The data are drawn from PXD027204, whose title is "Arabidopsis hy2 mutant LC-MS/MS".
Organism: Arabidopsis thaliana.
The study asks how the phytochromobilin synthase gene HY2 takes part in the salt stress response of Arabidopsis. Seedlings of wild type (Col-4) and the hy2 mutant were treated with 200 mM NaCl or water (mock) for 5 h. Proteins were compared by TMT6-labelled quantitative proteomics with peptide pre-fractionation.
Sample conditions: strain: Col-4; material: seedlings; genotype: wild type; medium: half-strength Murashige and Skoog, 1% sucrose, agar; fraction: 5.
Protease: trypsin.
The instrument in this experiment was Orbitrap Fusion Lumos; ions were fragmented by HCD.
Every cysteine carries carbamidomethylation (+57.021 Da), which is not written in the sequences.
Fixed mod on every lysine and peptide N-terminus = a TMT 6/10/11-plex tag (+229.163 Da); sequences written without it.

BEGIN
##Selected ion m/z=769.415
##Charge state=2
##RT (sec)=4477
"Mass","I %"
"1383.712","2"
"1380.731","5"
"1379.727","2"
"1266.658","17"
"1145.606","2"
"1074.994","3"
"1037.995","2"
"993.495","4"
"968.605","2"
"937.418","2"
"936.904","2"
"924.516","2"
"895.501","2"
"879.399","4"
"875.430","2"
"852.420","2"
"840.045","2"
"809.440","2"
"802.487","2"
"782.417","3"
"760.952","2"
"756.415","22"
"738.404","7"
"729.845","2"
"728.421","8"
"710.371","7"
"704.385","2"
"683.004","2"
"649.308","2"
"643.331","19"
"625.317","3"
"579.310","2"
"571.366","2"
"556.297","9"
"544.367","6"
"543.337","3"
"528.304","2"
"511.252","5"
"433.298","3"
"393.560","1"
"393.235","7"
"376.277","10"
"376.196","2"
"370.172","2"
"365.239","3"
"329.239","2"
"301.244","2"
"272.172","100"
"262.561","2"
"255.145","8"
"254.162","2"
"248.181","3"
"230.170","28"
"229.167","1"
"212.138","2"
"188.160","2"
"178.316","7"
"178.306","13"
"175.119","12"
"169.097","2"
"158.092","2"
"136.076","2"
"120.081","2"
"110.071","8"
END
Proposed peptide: YYSLPALNDPR (near certain, 99%)
Molecular formula: C68[13C]4H109N16[15N]O20; Calculated mass: 1536.8139 Da; Bonds covered: 6 of 10; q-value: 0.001
Identified fragments: 272.17: y2, 230.17: tag ion, 756.42: b4, 643.33: b3, 1266.66: b9, 175.12: y1, 556.30: b2, 728.42: a4, 255.15: y2-NH3, 393.24: b1, 738.40: b4-H2O, 511.25: int(PALND), 782.42: y7, 365.24: a1, 625.32: b3-H2O, 169.10: int(PA), 895.50: y8, 136.08: imm Y, 158.09: y1-NH3, 254.16: y2-H2O, 1145.61: y10, 370.17: y3-NH3, 528.30: a2